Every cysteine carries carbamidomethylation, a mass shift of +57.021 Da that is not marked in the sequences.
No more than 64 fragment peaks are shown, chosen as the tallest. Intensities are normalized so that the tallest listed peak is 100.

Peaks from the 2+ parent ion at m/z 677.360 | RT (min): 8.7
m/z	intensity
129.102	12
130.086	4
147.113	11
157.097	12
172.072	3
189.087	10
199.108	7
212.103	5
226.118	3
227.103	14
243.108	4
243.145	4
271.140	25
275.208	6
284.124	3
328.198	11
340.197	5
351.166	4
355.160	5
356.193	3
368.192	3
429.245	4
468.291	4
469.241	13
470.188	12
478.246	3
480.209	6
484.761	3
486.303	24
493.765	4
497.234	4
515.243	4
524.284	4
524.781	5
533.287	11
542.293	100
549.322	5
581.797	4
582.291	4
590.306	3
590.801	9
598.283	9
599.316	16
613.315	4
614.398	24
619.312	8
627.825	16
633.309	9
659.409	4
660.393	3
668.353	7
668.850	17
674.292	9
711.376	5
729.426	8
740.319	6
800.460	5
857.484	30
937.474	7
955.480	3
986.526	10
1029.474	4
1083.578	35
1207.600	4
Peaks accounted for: 147.113 [y1 +K]; 275.208 [y2 +K]; 486.303 [y4 +PN]; 614.398 [y5 +K]; 729.426 [y6 +D]; 800.460 [y7 +A]; 857.484 [y8 +G]; 429.245 [y8^2+]; 986.526 [y9 +E]; 493.765 [y9^2+]; 1083.578 [y10 +P]; 542.293 [y10^2+]; 599.316 [y11^2+ +N]; 627.825 [y12^2+ +G]; 157.097 [b2 +VG]; 271.140 [b3 +N]; 368.192 [b4 +P]; 497.234 [b5 +E]; 740.319 [b8 +GAD]; 1207.600 [b12]; 130.086 [y1-17]; 468.291 [y4-18]; 484.761 [y9-18^2+]; 533.287 [y10-18^2+]; 590.306 [y11-18^2+]; 590.801 [y11-17^2+]; 619.312 [y12-17^2+]; 351.166 [b4-17]; 480.209 [b5-17]; 129.102 [a2]; 243.145 [a3]; 340.197 [a4]; 469.241 [a5]; 668.353 [p-18^2+]; 668.850 [p-17^2+]; 172.072 [int GN]; 199.108 [int PE-28]; 212.103 [int NP]; 227.103 [int PE]; 284.124 [int PEG]; 355.160 [int PEGA]; 470.188 [int PEGAD]; 598.283 [int PEGADK]
Peptide matches:
  VGNPEGADKPNKK (confidence 99%)
Chemical formula: C57H96N18O20
Share of listed intensity explained: 83%
Cleavages seen: 11 of 12
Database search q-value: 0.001
From protein: Fructose-bisphosphate aldolase (A0A0F7SJ72)
Protein's organism: Phaffia rhodozyma

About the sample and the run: The sample under study is from Phaffia rhodozyma. Experimental condition: strain: CBS 6938; genotype: wild type; material: cells; time: 12 h culture; extract: K-ε-GG ubiquitin remnant peptide enrichment. Digestion was done with trypsin. Acquisition details: instrument Q Exactive HF-X, fragmentation HCD.